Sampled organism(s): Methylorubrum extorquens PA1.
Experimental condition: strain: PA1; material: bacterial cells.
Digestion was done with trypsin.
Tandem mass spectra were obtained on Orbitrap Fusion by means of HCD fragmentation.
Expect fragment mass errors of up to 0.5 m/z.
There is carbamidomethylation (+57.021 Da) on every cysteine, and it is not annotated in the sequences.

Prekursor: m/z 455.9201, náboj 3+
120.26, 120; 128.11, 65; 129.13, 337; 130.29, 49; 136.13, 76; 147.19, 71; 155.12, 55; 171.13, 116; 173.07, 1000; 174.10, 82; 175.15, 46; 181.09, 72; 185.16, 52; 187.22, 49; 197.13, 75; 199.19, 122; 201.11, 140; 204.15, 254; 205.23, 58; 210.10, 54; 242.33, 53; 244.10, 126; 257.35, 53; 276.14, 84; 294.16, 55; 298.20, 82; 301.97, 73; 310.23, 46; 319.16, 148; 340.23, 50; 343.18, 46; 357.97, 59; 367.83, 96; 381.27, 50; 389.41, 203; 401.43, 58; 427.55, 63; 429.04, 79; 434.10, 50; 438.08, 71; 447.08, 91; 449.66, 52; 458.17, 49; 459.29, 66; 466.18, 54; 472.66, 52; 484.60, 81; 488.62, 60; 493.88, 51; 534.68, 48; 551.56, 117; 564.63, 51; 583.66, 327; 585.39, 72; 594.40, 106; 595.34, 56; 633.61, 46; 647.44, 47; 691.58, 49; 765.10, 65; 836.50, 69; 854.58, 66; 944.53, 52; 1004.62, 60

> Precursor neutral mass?
(m/z − 1.00728) × 3 = 1364.738 Da.

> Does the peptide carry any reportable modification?
Reportable modification: yes; oxidation on M6.

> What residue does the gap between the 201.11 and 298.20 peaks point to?
The gap equals 97.09 and corresponds to proline (P), which has a residue mass of 97.05.

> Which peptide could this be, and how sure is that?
{"SIPTLM[+15.9949]IFKDGK": "99%"}

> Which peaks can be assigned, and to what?
120.26: immonium F
129.13: y1-H2O
147.19: y1
173.07: a2
201.11: b2
204.15: y2
298.20: b3
319.16: y3
381.27: b4-H2O
389.41: y10+++
447.08: y4
484.60: y8++
583.66: y10++
594.40: y5
595.34: y5 M+1
854.58: y7

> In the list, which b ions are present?
b2 and b3.

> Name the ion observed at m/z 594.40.
The annotation at m/z 594.40 is y5, which stands for the last 5 residues (FKDGK), charge 1+.